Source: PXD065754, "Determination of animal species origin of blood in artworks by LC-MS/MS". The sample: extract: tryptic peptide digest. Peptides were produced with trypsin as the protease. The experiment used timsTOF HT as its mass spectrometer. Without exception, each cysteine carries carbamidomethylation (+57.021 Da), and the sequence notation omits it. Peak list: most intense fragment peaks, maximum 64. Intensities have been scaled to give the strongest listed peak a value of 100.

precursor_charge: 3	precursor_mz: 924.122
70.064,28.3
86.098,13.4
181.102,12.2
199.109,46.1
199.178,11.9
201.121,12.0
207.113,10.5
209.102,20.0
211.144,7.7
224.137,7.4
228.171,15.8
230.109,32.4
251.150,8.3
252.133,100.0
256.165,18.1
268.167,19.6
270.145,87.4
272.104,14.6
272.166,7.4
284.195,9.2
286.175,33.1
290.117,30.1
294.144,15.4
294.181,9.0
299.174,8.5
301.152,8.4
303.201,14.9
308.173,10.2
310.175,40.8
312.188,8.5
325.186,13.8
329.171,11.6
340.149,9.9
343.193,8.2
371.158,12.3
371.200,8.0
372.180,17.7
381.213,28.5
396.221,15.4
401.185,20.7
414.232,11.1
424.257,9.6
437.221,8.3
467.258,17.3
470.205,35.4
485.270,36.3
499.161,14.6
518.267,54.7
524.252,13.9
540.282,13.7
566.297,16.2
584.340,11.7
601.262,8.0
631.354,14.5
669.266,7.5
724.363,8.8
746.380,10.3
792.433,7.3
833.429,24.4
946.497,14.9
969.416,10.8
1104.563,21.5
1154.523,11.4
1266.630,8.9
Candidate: ALTQAVAHMDDLPTAMSALSDLHAYK
Probability: 0.99
Modified residues: none; Formula: C120H192N32O39S2; Theoretical neutral mass: 2769.3466 Da; Share of listed intensity explained: 59%; Bonds covered: 12 of 25; Residues the ladder does not order: A1-T3, A7-H8, M9-M16, S17-A18, L19-S20, Y25-K26
Explained peaks: 310.18 [y2] | 381.21 [y3] | 518.27 [y4] | 631.35 [y5] | 746.38 [y6] | 946.50 [y8] | 1104.56 [y10] | 286.18 [b3] | 414.23 [b4] | 485.27 [b5] | 584.34 [b6] | 792.43 [b8] | 268.17 [b3-H2O] | 396.22 [b4-H2O] | 467.26 [b5-H2O] | 252.13 [int. PTA-H2O] | 270.15 [int. PTA] | 272.10 [int. AMS-H2O] | 290.12 [int. AMS] | 294.18 [int. LPT-H2O] | 301.15 [int. TQA] | 308.17 [int. VAH] | 312.19 [int. LPT] | 325.19 [int. LTQ-H2O] | 343.19 [int. LTQ] | 401.19 [int. PTAM] | 499.16 [int. HMDD] | 70.06 [imm(P)] | 86.10 [imm(L/I)]